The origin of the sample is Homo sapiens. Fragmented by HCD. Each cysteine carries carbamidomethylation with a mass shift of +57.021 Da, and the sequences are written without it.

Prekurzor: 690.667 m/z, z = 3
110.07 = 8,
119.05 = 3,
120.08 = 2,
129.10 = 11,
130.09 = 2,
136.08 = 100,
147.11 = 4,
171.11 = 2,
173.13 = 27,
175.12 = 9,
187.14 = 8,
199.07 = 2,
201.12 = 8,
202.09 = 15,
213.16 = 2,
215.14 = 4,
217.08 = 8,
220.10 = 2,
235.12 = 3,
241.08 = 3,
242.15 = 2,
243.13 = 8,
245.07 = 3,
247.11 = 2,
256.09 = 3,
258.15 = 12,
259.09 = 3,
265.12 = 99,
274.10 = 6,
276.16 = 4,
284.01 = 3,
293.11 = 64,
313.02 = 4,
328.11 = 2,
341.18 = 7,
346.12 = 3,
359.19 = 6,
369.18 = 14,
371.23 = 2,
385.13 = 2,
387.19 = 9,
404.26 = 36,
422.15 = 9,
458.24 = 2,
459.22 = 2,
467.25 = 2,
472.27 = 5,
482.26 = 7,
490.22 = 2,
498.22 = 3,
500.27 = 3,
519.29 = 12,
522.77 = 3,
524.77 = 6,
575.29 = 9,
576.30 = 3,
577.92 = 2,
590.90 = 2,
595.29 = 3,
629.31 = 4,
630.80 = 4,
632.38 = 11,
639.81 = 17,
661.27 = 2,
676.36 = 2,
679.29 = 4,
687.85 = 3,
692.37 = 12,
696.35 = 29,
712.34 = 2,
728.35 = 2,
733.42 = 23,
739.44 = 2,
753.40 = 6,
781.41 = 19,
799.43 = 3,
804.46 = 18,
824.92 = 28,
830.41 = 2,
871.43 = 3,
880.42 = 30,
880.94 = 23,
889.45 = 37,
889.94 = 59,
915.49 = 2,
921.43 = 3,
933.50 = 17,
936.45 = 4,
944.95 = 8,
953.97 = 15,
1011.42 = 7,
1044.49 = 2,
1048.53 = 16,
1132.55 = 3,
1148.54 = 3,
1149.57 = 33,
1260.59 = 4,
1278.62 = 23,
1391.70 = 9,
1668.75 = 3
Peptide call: YEESGLLETDEATLDTRK (confidence 99%)
Chemical formula: C87H140N22O36 | Share of listed intensity explained: 77% | Cleavages seen: 15 of 17 | Source protein: Ubiquitin-like-conjugating enzyme ATG3 (ATG3, Q9NT62) | Residues: 160-177 | Taxon: Homo sapiens | Precursor neutral mass: 2068.979 Da | Residues the ladder does not order: G5-L6, T16-R17
Interpreted peaks: 147.11 -> y1; 404.26 -> y3; 519.29 -> y4; 632.38 -> y5; 733.42 -> y6; 804.46 -> y7; 933.50 -> y8; 467.25 -> y8 2+; 1048.53 -> y9; 524.77 -> y9 2+; 1149.57 -> y10; 575.29 -> y10 2+; 1278.62 -> y11; 639.81 -> y11 2+; 1391.70 -> y12; 696.35 -> y12 2+; 781.41 -> y14 2+; 824.92 -> y15 2+; 889.45 -> y16 2+; 953.97 -> y17 2+; 293.11 -> b2; 422.15 -> b3; 679.29 -> b6; 921.43 -> b8; 129.10 -> y1-H2O; 130.09 -> y1-NH3; 915.49 -> y8-H2O; 1132.55 -> y10-NH3; 1260.59 -> y11-H2O; 630.80 -> y11-H2O 2+; 687.85 -> y12-NH3 2+; 880.94 -> y16-NH3 2+; 944.95 -> y17-H2O 2+; 265.12 -> a2; 171.11 -> int. GL; 187.14 -> int. TL-CO; 199.07 -> int. ES-H2O; 215.14 -> int. TL; 217.08 -> int. ES; 241.08 -> int. EE-H2O; 243.13 -> int. LE; 245.07 -> int. DE; 256.09 -> int. ESG-H2O; 258.15 -> int. SGL; 259.09 -> int. EE; 274.10 -> int. ESG; 328.11 -> int. EES-H2O; 346.12 -> int. EES; 371.23 -> int. SGLL; 387.19 -> int. ESGL; 136.08 -> Y immonium; 889.94 -> y16 2+ isotope